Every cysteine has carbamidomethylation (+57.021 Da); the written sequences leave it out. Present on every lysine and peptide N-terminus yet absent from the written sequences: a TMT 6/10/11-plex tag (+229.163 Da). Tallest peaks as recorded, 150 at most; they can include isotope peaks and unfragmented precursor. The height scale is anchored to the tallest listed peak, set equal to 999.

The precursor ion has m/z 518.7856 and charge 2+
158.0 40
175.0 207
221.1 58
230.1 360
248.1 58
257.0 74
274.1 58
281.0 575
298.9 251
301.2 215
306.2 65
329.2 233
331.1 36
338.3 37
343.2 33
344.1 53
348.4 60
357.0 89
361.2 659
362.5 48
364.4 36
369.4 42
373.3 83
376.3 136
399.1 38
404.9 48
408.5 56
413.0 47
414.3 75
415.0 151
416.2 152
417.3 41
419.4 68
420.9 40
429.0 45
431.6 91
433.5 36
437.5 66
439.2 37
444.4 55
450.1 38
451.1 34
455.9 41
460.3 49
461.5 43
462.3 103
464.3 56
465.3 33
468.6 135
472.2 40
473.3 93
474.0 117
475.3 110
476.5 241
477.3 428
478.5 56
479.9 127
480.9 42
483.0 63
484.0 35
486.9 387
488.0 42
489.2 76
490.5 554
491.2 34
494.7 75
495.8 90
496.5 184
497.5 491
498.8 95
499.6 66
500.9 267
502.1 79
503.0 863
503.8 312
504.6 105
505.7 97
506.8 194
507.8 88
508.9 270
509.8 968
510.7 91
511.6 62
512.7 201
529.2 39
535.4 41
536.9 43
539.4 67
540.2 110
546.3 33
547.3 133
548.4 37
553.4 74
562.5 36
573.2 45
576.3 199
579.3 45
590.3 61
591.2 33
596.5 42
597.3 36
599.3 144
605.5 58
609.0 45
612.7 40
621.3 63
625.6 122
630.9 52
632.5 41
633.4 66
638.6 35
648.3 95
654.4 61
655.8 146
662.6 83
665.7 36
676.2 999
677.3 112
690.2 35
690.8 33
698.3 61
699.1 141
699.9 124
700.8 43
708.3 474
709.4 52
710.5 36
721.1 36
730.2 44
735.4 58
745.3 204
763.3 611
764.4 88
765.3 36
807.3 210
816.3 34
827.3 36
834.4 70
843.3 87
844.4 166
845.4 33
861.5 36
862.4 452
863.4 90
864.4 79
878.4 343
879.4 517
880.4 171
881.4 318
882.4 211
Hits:
- VSMESVR 0.99
Elemental formula: C40[13C]4H78N11[15N]O14S | Theoretical neutral mass: 1035.5586 Da | Precursor mass error: -1.9 ppm | Cleavages seen: 6 of 6 | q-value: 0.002 | Species: Mus musculus | Order not shown by the fragments: none
Explained peaks:
y1 175.0
y2 274.1
a1 301.2
b1 329.2
y3 361.2
b2 416.2
b2 M+1 417.3
y4-NH3 473.3
y4 490.5
prec-H2O++ 509.8
b3 547.3
b3 M+1 548.4
y5 621.3
b4 676.2
b4 M+1 677.3
y6 708.3
y6 M+1 709.4
b5-H2O 745.3
b5 763.3
b5 M+1 764.4
b6-H2O 844.4
b6-H2O M+1 845.4
b6 862.4
b6 M+1 863.4

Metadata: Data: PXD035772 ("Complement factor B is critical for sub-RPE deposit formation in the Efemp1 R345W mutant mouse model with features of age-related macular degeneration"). The sample was sourced from Mus musculus. Protein cleavage by trypsin. Fragmentation: CID; instrument: Orbitrap Fusion Lumos. Fragment masses are of low resolution, good to about 0.5 m/z.